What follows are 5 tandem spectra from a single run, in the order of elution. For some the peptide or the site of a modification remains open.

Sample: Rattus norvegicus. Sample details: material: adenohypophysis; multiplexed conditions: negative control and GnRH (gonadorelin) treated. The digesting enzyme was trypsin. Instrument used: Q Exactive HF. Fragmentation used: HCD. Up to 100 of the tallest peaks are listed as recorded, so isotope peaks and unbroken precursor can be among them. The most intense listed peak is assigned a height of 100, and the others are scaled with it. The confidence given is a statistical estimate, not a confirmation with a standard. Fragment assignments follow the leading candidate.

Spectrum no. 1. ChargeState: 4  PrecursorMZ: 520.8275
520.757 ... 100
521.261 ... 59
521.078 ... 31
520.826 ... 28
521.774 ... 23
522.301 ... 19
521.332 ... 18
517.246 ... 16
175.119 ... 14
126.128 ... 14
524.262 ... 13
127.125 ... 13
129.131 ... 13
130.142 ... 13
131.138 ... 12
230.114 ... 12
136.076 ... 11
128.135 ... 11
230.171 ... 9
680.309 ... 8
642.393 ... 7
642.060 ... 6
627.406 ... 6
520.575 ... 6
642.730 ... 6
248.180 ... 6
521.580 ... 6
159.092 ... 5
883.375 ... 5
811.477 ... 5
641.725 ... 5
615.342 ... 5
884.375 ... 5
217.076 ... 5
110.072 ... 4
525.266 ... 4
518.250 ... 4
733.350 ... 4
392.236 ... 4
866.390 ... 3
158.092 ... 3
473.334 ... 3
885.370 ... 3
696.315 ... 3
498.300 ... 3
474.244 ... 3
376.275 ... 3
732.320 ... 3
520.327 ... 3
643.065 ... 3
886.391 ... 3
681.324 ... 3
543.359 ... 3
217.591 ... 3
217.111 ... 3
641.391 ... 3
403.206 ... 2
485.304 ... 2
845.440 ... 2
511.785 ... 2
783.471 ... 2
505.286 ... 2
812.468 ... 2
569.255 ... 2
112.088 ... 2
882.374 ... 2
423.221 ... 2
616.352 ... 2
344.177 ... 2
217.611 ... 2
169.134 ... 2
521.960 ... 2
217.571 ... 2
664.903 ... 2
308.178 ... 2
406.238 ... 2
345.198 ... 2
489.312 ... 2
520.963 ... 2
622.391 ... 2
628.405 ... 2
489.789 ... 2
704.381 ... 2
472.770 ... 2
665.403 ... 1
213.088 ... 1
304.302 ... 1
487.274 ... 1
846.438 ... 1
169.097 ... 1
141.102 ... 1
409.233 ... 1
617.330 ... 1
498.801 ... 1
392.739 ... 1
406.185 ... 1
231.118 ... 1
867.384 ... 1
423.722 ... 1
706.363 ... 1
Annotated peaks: 112.088 imm R-NH3 | 126.128 reporter ion | 127.125 reporter ion | 128.135 reporter ion | 129.131 reporter ion | 130.142 reporter ion | 131.138 reporter ion | 230.171 cleaved tag | 376.275 y1 | 473.334 y2 | 485.304 b10 3+ | 489.789 b8-NH3 2+ | 498.300 b8 2+ | 498.801 b8 2+ isotope | 520.826 parent 4+ | 521.078 parent 4+ isotope | 521.332 parent 4+ 2nd isotope | 521.580 parent 4+ 3rd isotope | 543.359 y6 2+ | 622.391 b4-NH3 | 627.406 y4 | 628.405 y4 isotope | 664.903 y9 2+ | 665.403 y9 2+ isotope
Top hit: [+229.1629]-GRPVLGADTK[+229.1629]PGPK[+229.1629] [good, 90%]

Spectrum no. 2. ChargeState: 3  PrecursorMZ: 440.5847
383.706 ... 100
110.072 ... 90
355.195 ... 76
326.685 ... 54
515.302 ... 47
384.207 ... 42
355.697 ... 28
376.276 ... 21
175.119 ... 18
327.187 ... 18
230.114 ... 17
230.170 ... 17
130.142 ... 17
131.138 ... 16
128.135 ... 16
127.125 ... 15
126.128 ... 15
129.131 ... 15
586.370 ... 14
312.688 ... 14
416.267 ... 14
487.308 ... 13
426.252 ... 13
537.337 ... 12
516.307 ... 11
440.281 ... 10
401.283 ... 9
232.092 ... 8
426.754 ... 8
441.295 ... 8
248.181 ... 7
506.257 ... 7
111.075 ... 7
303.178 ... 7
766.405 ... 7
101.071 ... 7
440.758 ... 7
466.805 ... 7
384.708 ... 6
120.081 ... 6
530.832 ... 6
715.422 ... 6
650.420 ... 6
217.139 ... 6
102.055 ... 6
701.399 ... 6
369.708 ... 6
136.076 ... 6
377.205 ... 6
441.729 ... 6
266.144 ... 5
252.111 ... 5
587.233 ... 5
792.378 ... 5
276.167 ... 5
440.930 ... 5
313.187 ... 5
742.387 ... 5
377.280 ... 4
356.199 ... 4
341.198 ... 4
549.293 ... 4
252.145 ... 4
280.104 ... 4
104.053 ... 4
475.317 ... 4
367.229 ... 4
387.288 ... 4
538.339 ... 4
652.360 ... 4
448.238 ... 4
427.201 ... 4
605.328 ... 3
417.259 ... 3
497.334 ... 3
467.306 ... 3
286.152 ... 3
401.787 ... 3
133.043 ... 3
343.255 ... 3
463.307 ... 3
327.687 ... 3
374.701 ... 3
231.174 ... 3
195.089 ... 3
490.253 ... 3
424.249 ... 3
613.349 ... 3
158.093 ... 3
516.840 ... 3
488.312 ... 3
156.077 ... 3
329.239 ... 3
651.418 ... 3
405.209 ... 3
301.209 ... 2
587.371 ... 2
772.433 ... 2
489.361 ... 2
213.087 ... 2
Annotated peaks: 102.055 imm E | 126.128 reporter ion | 127.125 reporter ion | 128.135 reporter ion | 129.131 reporter ion | 130.142 reporter ion | 131.138 reporter ion | 158.093 y1-NH3 | 175.119 y1 | 230.170 cleaved tag | 231.174 cleaved tag isotope | 276.167 y2 | 329.239 b1 | 405.209 y3 | 497.334 b3-H2O | 506.257 y4 | 605.328 y5 | 715.422 b5
Top hit: [+229.1629]-VVSAEVTETR [good, 90%]

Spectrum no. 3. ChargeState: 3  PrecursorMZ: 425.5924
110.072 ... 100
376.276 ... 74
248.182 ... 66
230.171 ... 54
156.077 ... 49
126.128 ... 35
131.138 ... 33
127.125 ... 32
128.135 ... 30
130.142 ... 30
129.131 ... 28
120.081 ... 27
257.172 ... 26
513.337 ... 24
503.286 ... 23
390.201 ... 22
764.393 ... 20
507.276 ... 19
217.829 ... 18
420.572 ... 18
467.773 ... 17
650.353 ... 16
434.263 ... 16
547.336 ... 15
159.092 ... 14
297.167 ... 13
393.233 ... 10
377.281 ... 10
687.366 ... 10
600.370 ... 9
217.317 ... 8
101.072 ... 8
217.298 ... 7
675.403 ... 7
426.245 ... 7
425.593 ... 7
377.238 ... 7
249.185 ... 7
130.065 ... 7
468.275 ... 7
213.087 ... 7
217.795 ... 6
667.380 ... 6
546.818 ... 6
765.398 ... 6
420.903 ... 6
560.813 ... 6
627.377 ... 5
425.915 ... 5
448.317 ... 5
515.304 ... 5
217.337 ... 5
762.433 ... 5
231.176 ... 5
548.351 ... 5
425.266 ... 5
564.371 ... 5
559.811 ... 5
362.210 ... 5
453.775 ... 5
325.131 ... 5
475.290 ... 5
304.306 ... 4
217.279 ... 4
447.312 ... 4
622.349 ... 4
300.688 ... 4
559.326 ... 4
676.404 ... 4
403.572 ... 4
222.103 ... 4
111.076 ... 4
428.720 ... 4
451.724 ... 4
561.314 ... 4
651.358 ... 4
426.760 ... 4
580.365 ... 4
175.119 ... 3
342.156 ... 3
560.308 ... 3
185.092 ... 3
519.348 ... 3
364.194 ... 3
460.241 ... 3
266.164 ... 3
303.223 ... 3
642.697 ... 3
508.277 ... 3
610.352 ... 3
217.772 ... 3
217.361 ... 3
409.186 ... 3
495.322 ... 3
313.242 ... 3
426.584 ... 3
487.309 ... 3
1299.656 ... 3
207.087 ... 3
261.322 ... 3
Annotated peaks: 101.072 imm Q | 110.072 imm H | 111.076 imm H isotope | 120.081 imm F | 126.128 reporter ion | 127.125 reporter ion | 128.135 reporter ion | 129.131 reporter ion | 130.142 reporter ion | 131.138 reporter ion | 230.171 cleaved tag | 231.176 cleaved tag isotope | 257.172 y2 2+ | 300.688 y3 2+ | 376.276 y1 | 377.238 b1 | 377.281 y1 isotope | 425.593 parent 3+ | 434.263 b2 | 495.322 y2-H2O | 513.337 y2 | 519.348 a3 | 547.336 b3 | 600.370 y3 | 675.403 b4 | 676.404 b4 isotope | 762.433 b5
Top hit: [+229.1629]-FGLQSHK[+229.1629] [firm, 99%]

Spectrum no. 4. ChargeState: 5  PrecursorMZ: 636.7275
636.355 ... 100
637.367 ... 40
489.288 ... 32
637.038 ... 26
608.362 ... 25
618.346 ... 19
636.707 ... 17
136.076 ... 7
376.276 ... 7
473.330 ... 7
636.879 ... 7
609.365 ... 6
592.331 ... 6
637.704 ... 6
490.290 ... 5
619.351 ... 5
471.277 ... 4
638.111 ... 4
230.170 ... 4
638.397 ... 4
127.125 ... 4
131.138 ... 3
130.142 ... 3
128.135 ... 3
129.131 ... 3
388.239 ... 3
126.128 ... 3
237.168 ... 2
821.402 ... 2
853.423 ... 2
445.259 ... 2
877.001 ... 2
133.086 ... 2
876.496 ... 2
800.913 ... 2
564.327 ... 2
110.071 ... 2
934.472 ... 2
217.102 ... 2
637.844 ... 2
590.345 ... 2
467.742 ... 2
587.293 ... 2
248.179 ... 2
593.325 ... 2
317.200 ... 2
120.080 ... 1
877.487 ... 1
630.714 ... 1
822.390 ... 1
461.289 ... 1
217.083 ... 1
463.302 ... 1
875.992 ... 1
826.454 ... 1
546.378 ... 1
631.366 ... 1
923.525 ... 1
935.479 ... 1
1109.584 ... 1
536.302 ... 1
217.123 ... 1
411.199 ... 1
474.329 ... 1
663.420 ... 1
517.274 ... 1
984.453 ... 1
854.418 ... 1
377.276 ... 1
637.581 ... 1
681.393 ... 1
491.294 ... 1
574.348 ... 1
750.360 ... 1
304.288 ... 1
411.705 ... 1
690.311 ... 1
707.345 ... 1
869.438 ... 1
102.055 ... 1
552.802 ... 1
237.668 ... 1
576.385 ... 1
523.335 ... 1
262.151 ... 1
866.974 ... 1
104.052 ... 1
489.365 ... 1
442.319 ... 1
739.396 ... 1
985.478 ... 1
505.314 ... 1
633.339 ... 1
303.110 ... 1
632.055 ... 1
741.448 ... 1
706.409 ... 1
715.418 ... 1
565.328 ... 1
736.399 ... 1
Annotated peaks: 102.055 imm E | 104.052 imm M | 110.071 imm H | 126.128 reporter ion | 127.125 reporter ion | 128.135 reporter ion | 129.131 reporter ion | 130.142 reporter ion | 131.138 reporter ion | 136.076 imm Y | 230.170 cleaved tag | 237.168 y2 2+ | 237.668 y2 2+ isotope | 317.200 a1 | 376.276 y1 | 377.276 y1 isotope | 473.330 y2 | 474.329 y2 isotope | 587.293 b4 | 750.360 b5 | 821.402 b6 | 934.472 b7 | 935.479 b7 isotope | 984.453 b19-NH3 2+
Top hit: [+229.1629]-DGGQYALVAAC[+57.0215]AAGGQGHAM[+15.9949]IVEAYPK[+229.1629] [tentative, 60%]; else something unlisted [tentative, 40%]

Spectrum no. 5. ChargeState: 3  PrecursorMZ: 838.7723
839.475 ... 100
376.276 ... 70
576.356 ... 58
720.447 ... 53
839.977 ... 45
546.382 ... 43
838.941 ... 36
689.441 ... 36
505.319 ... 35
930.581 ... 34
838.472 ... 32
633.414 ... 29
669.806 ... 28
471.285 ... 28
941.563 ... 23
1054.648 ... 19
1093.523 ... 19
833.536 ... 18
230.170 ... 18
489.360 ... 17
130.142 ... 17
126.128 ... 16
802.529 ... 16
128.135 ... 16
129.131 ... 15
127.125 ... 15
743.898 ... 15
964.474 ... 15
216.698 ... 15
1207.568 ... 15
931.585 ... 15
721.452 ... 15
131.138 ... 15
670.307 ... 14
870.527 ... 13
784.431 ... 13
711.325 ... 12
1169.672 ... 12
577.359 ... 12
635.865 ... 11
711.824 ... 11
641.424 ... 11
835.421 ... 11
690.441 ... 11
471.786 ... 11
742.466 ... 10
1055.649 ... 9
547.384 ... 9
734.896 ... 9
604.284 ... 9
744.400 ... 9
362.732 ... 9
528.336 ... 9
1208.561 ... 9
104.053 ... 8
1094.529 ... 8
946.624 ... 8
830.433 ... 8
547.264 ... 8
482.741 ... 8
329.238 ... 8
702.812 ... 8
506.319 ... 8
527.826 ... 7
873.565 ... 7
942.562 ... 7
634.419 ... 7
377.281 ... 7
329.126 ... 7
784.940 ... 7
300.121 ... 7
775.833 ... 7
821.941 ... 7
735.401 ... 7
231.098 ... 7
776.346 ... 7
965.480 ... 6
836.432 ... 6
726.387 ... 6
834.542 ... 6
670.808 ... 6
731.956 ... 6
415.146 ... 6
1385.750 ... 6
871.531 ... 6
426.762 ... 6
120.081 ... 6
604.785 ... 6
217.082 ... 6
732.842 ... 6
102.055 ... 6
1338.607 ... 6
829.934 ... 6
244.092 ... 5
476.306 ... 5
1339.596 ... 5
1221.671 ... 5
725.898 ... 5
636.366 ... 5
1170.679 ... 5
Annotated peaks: 102.055 imm E | 104.053 imm M | 120.081 imm F | 126.128 reporter ion | 127.125 reporter ion | 128.135 reporter ion | 129.131 reporter ion | 130.142 reporter ion | 131.138 reporter ion | 230.170 cleaved tag | 329.238 b1 | 376.276 y1 | 377.281 y1 isotope | 476.306 b2 | 489.360 y2 | 546.382 y3 | 547.384 y3 isotope | 633.414 y4 | 634.419 y4 isotope | 720.447 y5 | 721.452 y5 isotope | 833.536 y6 | 834.542 y6 isotope | 835.421 b6 | 836.432 b6 isotope | 946.624 y7 | 964.474 b7 | 965.480 b7 isotope | 1093.523 b8 | 1094.529 b8 isotope | 1207.568 b9 | 1208.561 b9 isotope | 1338.607 b10
Top hit: [+229.1629]-VFGGMNEENMTELLSSGLK[+229.1629] [firm, 99%]